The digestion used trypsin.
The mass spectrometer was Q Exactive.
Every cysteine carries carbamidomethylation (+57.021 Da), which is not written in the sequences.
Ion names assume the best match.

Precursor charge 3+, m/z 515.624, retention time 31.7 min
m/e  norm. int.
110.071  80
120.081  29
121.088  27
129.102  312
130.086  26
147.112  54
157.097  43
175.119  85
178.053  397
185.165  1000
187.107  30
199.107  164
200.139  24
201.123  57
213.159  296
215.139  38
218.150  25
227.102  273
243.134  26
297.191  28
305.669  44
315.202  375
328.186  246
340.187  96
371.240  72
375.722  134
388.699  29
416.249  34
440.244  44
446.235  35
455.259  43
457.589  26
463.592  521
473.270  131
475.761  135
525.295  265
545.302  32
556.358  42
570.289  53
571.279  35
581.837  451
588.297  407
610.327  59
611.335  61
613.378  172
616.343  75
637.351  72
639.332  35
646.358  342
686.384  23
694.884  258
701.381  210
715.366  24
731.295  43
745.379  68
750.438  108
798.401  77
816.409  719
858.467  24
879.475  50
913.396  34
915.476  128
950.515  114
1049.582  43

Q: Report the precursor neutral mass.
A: By the relation M = (m/z − 1.00728) × 3, M is 1543.850 Da.

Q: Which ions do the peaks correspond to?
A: y1 +R = 175.119, y3 +PV = 371.240, y5 +GK = 556.358, y6 +G = 613.378, y7 +H = 750.438, y7(2+) = 375.722, y8 +E = 879.475, y8(2+) = 440.244, y9 +A = 950.515, y9(2+) = 475.761, y10 +V = 1049.582, y10(2+) = 525.295, y11(2+) +I = 581.837, y12(2+) +E = 646.358, y13(2+) +P = 694.884, y13(3+) = 463.592, b2 +GV = 157.097, y12-H2O(2+) = 637.351, a2 = 129.102, int PEI = 340.187, int PEIVAE = 639.332, immonium H = 110.071

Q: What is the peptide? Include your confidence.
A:
- GVPEIVAEHGGKPVR - 99%